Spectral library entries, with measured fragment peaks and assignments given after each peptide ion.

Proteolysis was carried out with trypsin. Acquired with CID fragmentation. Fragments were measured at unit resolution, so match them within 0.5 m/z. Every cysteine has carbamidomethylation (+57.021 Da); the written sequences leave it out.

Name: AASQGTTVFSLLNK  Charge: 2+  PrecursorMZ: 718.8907
(1081.21,17)
(1079.34,17)
(921.35,16) [y8]
(892.17,19)
(891.31,33)
(876.54,19)
(869.06,26)
(853.89,37)
(820.29,20) [y7]
(811.07,17)
(779.07,18)
(710.68,34)
(709.77,78) [parent-H2O 2+]
(708.26,18)
(706.72,16)
(705.94,18)
(703.56,20)
(702.24,40)
(701.48,59)
(700.54,100)
(698.26,32) [b8-H2O]
(697.43,30)
(692.28,16)
(691.07,17)
(687.67,23)
(683.62,38) [y13 2+]
(680.99,17)
(679.88,17)
(668.68,47)
(648.92,23)
(648.00,73) [y12 2+]
(640.53,27)
(638.90,19)
(633.21,16)
(629.98,18)
(621.73,19)
(574.20,30) [y5]
(502.12,16)
(487.16,17) [y4]
(341.05,16) [b4-NH3]
Probability correct: 99%

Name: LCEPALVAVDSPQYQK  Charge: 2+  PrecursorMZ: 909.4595
(1416.36,35)
(1415.35,23) [y13]
(1155.26,23) [b11]
(1136.37,16)
(1135.24,32)
(1134.25,29) [y10]
(1086.31,17)
(1068.20,23) [b10]
(1037.31,26)
(1036.18,60) [y9 isotope]
(1035.22,100) [y9]
(964.29,27) [y8]
(954.20,28)
(901.83,23)
(900.59,24)
(898.50,23)
(893.22,27)
(892.26,52)
(884.13,18)
(882.24,17)
(874.37,18)
(870.30,19)
(869.27,17)
(868.27,18)
(866.13,30) [y7 isotope]
(865.09,50) [y7]
(854.04,35) [b8]
(852.48,15)
(810.16,15)
(785.12,15)
(784.05,35) [b7 isotope]
(783.16,81) [b7]
(756.01,19)
(755.16,50) [a7]
(750.12,39) [y6]
(708.65,43) [y13 2+]
(685.10,17)
(684.13,27) [b6]
(668.12,16)
(663.33,23) [y5]
Probability correct: 99%